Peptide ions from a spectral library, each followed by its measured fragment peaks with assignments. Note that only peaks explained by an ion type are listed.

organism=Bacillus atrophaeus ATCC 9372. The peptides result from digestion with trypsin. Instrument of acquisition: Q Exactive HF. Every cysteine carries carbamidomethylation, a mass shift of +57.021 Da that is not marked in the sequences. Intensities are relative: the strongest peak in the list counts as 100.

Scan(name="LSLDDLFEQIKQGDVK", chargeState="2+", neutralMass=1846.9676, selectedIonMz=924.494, data={129.102: (40, "y1-H2O"), 130.086: (19, "y1-NH3"), 147.112: (30, "y1"), 173.128: (16, "a2"), 201.122: (21, "b2"), 246.180: (48, "y2"), 316.150: (64, "internal SLD"), 344.144: (14, "internal LDD"), 429.229: (31, "b4"), 526.247: (21, "b5-H2O"), 528.274: (15, "y5-H2O"), 544.259: (22, "b5"), 546.285: (15, "y5"), 674.388: (34, "y6"), 786.395: (100, "b7-H2O"), 824.424: (23, "y14++"), 915.519: (38, "y8"), 1043.486: (21, "b9-H2O"), 1044.568: (43, "y9"), 1191.634: (58, "y10"), 1304.713: (14, "y11"), 1534.747: (20, "y13"), 1602.782: (20, "b14")})
Estimated confidence: 0.99